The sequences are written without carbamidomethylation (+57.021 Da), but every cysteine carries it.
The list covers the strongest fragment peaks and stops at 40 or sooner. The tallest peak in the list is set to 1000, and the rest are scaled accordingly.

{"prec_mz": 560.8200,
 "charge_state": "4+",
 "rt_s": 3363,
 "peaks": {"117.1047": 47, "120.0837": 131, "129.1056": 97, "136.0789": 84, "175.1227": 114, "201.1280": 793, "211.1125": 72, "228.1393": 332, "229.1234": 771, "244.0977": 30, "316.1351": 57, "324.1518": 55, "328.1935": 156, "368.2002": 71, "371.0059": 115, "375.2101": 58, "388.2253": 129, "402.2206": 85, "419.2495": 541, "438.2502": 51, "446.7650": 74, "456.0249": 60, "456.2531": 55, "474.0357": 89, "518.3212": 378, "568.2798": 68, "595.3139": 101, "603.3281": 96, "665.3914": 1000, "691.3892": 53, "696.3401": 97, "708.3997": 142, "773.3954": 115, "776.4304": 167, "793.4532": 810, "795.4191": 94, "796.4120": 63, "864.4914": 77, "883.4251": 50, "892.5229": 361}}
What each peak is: 793.4532 = y13++, 402.2206 = y3-NH3+, 438.2502 = y7-NH3++, 368.2002 = b7-NH3++, 120.0837 = imm(F)
Top hit: RSPKGEPVLRDIVQFVPFR - 55%; or something unlisted - 45%
Measured neutral mass: 2239.251 Da

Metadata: Sample species: Homo sapiens. The fragments were produced by HCD.